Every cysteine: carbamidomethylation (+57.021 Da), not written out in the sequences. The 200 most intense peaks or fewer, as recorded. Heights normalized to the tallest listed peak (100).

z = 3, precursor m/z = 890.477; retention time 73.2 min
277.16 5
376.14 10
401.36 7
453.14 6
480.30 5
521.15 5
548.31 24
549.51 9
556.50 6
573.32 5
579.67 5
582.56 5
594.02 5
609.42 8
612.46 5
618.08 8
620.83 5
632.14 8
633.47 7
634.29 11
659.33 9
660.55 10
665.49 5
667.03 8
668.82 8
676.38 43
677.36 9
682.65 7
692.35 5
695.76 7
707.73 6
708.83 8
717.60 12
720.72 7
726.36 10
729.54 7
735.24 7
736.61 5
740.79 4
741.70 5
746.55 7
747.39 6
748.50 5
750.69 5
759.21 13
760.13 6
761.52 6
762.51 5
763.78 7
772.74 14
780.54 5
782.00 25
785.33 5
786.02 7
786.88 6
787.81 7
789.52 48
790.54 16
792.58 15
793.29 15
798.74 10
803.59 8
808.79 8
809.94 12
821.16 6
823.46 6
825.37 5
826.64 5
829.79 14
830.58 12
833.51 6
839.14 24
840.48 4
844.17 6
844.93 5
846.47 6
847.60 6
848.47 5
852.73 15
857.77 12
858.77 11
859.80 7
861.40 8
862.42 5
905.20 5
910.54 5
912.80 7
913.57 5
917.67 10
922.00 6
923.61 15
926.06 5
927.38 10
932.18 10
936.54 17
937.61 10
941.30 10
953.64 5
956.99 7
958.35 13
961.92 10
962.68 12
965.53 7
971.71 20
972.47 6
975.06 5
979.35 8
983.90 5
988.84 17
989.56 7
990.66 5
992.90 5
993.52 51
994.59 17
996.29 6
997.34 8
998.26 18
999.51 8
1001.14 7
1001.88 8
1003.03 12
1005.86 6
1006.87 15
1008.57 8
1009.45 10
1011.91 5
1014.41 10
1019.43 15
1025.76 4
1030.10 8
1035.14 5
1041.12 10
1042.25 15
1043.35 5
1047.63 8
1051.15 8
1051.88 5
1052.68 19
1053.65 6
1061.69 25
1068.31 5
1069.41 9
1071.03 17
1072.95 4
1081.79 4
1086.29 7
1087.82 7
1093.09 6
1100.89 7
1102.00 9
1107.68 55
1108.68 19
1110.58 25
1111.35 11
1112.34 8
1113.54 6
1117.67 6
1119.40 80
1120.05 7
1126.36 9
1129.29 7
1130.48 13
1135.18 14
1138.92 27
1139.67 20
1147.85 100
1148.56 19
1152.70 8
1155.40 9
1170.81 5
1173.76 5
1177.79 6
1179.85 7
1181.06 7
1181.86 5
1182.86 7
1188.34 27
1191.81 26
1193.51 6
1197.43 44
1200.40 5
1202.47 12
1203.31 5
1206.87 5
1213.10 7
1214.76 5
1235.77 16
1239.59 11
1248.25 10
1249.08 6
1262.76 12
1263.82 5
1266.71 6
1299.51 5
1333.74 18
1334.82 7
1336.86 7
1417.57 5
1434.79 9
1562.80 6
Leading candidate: FEVGPGAAVHSPLATQNGFLQFLLR
P(correct): 0.99
PTMs: none
Explained intensity: 40%
Bonds covered: 19 of 24
Source protein: MKIAA4127 protein (Bltp3a, Q570Z6)
Species: Mus musculus
Order not shown by the fragments: F1-E2, P5-G6, A8-H10, P12-L13
Fragment annotation: y22++ = 1147.85; y21++ = 1119.40; y9+ = 1107.68; y8+ = 993.52; y6+ = 789.52; y23++ = 1197.43; y5+ = 676.38; b23++ = 1191.81; b21++ or y20-H2O++ = 1061.69; b16++ = 782.00; y4+ = 548.31; b17++ = 839.14; y9+ 13C = 1108.68; b21-H2O++ or b11+ = 1052.68; b14+ = 1333.74; y8+ 13C = 994.59; y7+ = 936.54; y10+ = 1235.77; y6+ 13C = 790.54; y19++ = 1042.25; y18++ = 1006.87; b22++ = 1135.18; b13+ = 1262.76; y14++ = 809.94; y7+ 13C = 937.61; y23+++ = 798.74; b24++ = 1248.25; b19++ = 941.30; b3+ = 376.14; y5+ 13C = 677.36; y4+ 13C = 549.51; b15+ = 1434.79; y11++ = 668.82; b10+ = 965.53; y3+ = 401.36; b14+ 13C = 1334.82; b16+ = 1562.80; b13+ 13C = 1263.82; b2+ = 277.16

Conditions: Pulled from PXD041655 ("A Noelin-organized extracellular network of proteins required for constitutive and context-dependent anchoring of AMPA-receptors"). Species in the dataset: Mus musculus and Rattus norvegicus. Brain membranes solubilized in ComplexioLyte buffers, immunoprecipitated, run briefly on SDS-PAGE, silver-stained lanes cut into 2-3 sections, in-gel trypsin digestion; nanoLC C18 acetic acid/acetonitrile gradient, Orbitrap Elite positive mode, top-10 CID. The proteins underwent trypsin digestion. Tandem mass spectra were obtained by CID. Fragment masses are of low resolution, good to about 0.5 m/z.